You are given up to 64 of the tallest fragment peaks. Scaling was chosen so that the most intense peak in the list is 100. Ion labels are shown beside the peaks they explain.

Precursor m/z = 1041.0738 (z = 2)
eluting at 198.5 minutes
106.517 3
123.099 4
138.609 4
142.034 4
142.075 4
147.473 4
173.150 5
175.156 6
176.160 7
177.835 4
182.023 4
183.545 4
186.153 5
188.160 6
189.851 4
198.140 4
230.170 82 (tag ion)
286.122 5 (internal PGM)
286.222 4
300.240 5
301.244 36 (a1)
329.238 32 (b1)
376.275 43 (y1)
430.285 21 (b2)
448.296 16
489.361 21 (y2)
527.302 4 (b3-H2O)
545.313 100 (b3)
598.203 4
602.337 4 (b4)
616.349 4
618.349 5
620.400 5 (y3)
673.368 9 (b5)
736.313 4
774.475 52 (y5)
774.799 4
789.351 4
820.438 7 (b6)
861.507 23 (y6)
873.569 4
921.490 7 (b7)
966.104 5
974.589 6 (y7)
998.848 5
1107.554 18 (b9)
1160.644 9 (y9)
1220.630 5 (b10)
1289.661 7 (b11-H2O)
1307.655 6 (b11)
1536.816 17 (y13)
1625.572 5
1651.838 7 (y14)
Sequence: [+229.1629]-VTN[+0.9840]GAFTGEISPGMIK[+229.1629], 99%
Chemical formula: C87[13C]8H155N19[15N]2O28S
Error: +2.4 ppm
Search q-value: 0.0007
From protein: Triosephosphate isomerase (TPI1, P00939)
Position in protein: 70-85

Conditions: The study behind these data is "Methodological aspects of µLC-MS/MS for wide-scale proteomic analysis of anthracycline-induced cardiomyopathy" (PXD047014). Organism of origin: Oryctolagus cuniculus. The sample: strain: New Zealand White; material: left ventricular myocardium; tmt channels: daunorubicin-treated and saline control, 3 animals each. Proteolysis: trypsin. Mass spectrometer: Q Exactive. Fragmentation method: HCD.